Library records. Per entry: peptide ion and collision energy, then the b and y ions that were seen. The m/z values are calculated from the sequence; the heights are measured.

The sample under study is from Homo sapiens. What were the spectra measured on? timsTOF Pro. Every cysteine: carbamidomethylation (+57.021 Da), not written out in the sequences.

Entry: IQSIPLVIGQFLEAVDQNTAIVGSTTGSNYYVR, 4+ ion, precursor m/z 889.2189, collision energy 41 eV
242.150: 79 "b2"; 329.182: 62 "b3"; 437.251: 68 "y3"; 442.266: 54 "b4"; 652.318: 85 "y12++"; 652.403: 66 "b6"; 708.859: 100 "y13++"; 714.357: 26 "y5";
751.471: 41 "b7"; 801.389: 17 "y6"; 858.410: 49 "y7"; 959.458: 50 "y8"; 1049.635: 54 "b10"; 1058.519: 80 "y20++"; 1060.506: 55 "y9"; 1147.538: 31 "y10";
1196.704: 45 "b11"; 1204.559: 31 "y11"

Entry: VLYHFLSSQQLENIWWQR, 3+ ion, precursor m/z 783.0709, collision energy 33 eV
245.132: 24 "y3++"; 303.178: 17 "y2"; 474.253: 36 "b8++"; 489.257: 51 "y3"; 513.282: 29 "b4"; 538.282: 61 "b9++"; 572.799: 25 "y8++"; 602.311: 30 "b10++";
660.350: 10 "b5"; 675.336: 64 "y4"; 723.375: 25 "b12++"; 773.434: 51 "b6"; 780.396: 44 "b13++"; 788.420: 19 "y5"; 836.938: 65 "b14++"; 860.466: 61 "b7";
902.463: 47 "y6"; 929.978: 36 "b15++"; 947.499: 41 "b8"; 1031.506: 100 "y7"; 1075.557: 9 "b9"; 1144.590: 8 "y8"; 1203.616: 15 "b10"; 1272.648: 40 "y9";
1445.742: 3 "b12"

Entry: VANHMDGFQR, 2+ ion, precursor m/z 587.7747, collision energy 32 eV
422.215: 58 "b4"; 507.267: 100 "y4"; 622.294: 63 "y5"; 668.282: 36 "b6"; 753.335: 75 "y6"; 872.372: 47 "b8"; 890.394: 30 "y7"; 1004.437: 13 "y8"

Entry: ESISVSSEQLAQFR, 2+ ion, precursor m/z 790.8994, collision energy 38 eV
217.082: 9 "b2"; 322.187: 9 "y2"; 330.166: 16 "b3"; 417.198: 12 "b4"; 450.246: 20 "y3"; 516.266: 4 "b5"; 521.283: 23 "y4"; 603.298: 8 "b6";
634.367: 27 "y5"; 690.330: 5 "b7"; 762.426: 36 "y6"; 819.373: 6 "b8"; 891.468: 25 "y7"; 947.432: 13 "b9"; 978.500: 45 "y8"; 1060.516: 7 "b10";
1065.532: 100 "y9"; 1131.553: 3 "b11"; 1164.601: 17 "y10"; 1251.633: 18 "y11"; 1259.611: 5 "b12"; 1364.717: 3 "y12"; 1406.680: 3 "b13"

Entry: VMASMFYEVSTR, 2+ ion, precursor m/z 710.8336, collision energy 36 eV
363.199: 100 "y3"; 462.267: 59 "y4"; 520.226: 56 "b5"; 591.310: 71 "y5"; 754.373: 96 "y6"; 901.441: 75 "y7"; 1032.482: 51 "y8"; 1119.514: 23 "y9";
1190.551: 53 "y10"

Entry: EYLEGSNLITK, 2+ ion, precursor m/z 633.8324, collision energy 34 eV
293.113: 67 "b2"; 474.329: 40 "y4"; 675.404: 56 "y6"; 732.425: 100 "y7"; 861.468: 81 "y8"; 906.420: 54 "b8"; 974.552: 57 "y9"; 1137.615: 35 "y10"

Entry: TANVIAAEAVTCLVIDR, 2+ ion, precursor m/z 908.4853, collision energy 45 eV
287.135: 57 "b3"; 386.203: 78 "b4"; 403.230: 60 "y3"; 499.287: 42 "b5"; 502.298: 69 "y4"; 570.325: 100 "b6"; 615.382: 13 "y5"; 641.362: 59 "b7";
770.404: 41 "b8"; 775.413: 52 "y6"; 841.441: 45 "b9"; 876.461: 78 "y7"; 975.529: 80 "y8"; 1041.557: 71 "b11"; 1046.566: 64 "y9"; 1175.609: 37 "y10";
1246.646: 57 "y11"; 1317.683: 74 "y12"; 1430.767: 41 "y13"

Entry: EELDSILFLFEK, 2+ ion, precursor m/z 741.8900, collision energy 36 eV
276.155: 41 "y2"; 423.224: 52 "y3"; 536.308: 59 "y4"; 574.235: 61 "b5"; 683.376: 43 "y5"; 796.460: 75 "y6"; 909.544: 48 "y7"; 996.576: 100 "y8";
1111.603: 50 "y9"; 1224.688: 62 "y10"

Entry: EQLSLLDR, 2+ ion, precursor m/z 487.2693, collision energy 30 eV
258.108: 10 "b2"; 290.146: 6 "y2"; 371.193: 5 "b3"; 403.230: 27 "y3"; 516.314: 43 "y4"; 571.309: 3 "b5"; 603.346: 100 "y5"; 716.430: 54 "y6";
844.489: 7 "y7"

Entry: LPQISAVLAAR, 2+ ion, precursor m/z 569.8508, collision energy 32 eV
317.193: 80 "y3"; 339.203: 36 "b3"; 430.277: 15 "y4"; 452.287: 38 "b4"; 529.346: 26 "y5"; 539.319: 24 "b5"; 600.383: 61 "y6"; 687.415: 63 "y7";
800.499: 100 "y8"; 928.557: 23 "y9"; 1025.610: 31 "y10"

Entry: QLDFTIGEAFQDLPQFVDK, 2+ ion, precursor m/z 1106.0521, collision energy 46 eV
262.140: 83 "y2"; 508.277: 100 "y4"; 605.293: 27 "b5"; 636.335: 37 "y5"; 718.377: 56 "b6"; 733.388: 89 "y6"; 846.472: 40 "y7"; 961.499: 30 "y8";
975.478: 33 "b9"; 1089.557: 16 "y9"; 1122.547: 26 "b10"; 1236.626: 33 "y10"; 1250.605: 38 "b11"; 1493.727: 51 "y13"

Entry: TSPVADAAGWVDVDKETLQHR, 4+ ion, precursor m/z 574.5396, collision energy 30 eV
286.140: 12 "b3"; 312.178: 8 "y2"; 385.208: 29 "b4"; 440.236: 25 "y3"; 456.245: 17 "b5"; 456.257: 22 "y7++"; 513.770: 40 "y8++"; 553.320: 29 "y4";
563.304: 24 "y9++"; 571.272: 30 "b6"; 620.818: 51 "y10++"; 642.309: 15 "b7"; 654.368: 35 "y5"; 670.352: 56 "y11++"; 763.392: 21 "y12++"; 770.368: 10 "b9";
783.411: 100 "y6"; 791.902: 41 "y13++"; 827.421: 24 "y14++"; 862.939: 22 "y15++"; 911.506: 23 "y7"; 920.453: 24 "y16++"; 955.971: 14 "y17++"; 956.447: 26 "b10";
1005.506: 24 "y18++"; 1026.533: 22 "y8"; 1125.601: 36 "y9"; 1240.628: 31 "y10"; 1339.696: 10 "y11"

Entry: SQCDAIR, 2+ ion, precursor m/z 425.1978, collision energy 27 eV
288.203: 59 "y2"; 359.240: 42 "y3"; 474.267: 100 "y4"; 634.298: 98 "y5"; 762.356: 65 "y6"

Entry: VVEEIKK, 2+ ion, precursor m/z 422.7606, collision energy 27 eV
275.208: 48 "y2"; 328.187: 30 "b3"; 388.292: 42 "y3"; 517.334: 24 "y4"; 646.377: 100 "y5"; 745.445: 41 "y6"